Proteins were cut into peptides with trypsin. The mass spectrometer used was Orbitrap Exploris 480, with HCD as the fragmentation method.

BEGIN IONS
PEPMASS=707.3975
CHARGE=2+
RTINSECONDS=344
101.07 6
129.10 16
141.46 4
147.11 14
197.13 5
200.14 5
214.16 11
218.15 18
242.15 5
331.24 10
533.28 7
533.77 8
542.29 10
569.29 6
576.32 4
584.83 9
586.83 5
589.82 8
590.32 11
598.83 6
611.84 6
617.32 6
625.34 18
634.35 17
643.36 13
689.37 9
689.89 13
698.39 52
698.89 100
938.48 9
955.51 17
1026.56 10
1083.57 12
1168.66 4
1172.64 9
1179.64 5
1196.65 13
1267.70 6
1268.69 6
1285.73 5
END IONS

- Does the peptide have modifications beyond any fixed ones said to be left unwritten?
  No, nothing to report.

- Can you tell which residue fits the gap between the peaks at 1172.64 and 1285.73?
  Gap: 113.09 | Match: leucine or isoleucine (L/I) | Residue mass: 113.08

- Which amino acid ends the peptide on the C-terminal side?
  K, that is, lysine.

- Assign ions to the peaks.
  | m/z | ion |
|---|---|
| 147.11 | y1 |
| 218.15 | y2 |
| 331.24 | y3 |
| 1172.64 | y10 |
| 586.83 | y10 2+ |
| 1285.73 | y11 |
| 643.36 | y11 2+ |
| 242.15 | b2 |
| 955.51 | b8 |
| 1083.57 | b9 |
| 542.29 | b9 2+ |
| 1196.65 | b10 |
| 598.83 | b10 2+ |
| 634.35 | b11 2+ |
| 129.10 | y1-H2O |
| 200.14 | y2-H2O |
| 1267.70 | y11-H2O |
| 1268.69 | y11-NH3 |
| 938.48 | b8-NH3 |
| 533.28 | b9-H2O 2+ |
| 533.77 | b9-NH3 2+ |
| 589.82 | b10-H2O 2+ |
| 590.32 | b10-NH3 2+ |
| 625.34 | b11-H2O 2+ |
| 101.07 | a1 |
| 214.16 | a2 |
| 1168.66 | a10 |
| 698.39 | precursor-H2O 2+ |
| 698.89 | precursor-NH3 2+ |

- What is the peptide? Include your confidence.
  QLNGEREKQIAK 99%